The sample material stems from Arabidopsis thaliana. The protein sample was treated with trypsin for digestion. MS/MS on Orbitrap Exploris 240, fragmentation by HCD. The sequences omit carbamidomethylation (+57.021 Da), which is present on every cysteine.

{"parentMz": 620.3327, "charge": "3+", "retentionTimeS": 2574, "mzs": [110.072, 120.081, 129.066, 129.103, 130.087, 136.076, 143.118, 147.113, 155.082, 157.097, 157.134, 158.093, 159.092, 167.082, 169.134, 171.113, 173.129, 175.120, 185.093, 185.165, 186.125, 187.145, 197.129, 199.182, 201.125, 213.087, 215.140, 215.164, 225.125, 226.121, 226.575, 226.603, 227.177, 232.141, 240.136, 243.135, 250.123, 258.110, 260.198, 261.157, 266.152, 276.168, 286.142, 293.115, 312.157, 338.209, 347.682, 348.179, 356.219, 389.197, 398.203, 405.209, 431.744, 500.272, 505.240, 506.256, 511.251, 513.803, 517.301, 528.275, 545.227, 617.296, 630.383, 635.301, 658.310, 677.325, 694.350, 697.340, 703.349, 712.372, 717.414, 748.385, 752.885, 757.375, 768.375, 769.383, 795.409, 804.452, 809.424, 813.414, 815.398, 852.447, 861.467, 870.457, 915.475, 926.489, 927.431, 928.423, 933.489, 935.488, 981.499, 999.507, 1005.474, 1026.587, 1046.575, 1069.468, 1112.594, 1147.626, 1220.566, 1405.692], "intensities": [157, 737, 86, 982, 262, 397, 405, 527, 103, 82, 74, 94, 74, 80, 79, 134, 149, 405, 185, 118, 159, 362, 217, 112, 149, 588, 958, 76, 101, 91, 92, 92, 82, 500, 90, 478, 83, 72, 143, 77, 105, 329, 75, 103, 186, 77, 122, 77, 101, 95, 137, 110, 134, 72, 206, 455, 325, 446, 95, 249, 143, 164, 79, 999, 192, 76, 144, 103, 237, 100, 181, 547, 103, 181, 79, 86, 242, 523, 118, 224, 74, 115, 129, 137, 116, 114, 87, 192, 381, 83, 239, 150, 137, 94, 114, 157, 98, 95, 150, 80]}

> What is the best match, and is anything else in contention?
1. KVDANPSTLESSLQELK: 99%

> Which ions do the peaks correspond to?
129.10: y1-H2O, 147.11: y1, 804.45: y7, 933.49: y8, 511.25: b5-NH3, 130.09: y1-NH3, 528.28: b5, 795.41: b8-H2O, 813.41: b8, 717.41: y6, 694.35: b7-H2O, 260.20: y2, 398.20: b8-H2O(2+), 347.68: b7-H2O(2+), 915.48: y8-H2O, 1046.58: y9, 926.49: b9, 712.37: b7, 517.30: y4, 1147.63: y10, 630.38: y5, 286.14: int. VDA, 500.27: y4-NH3

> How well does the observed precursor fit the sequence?
The calculated m/z comes out at 620.3301, for an error of +4.2 ppm.

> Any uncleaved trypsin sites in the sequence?
The number of missed sites is 1: after K1.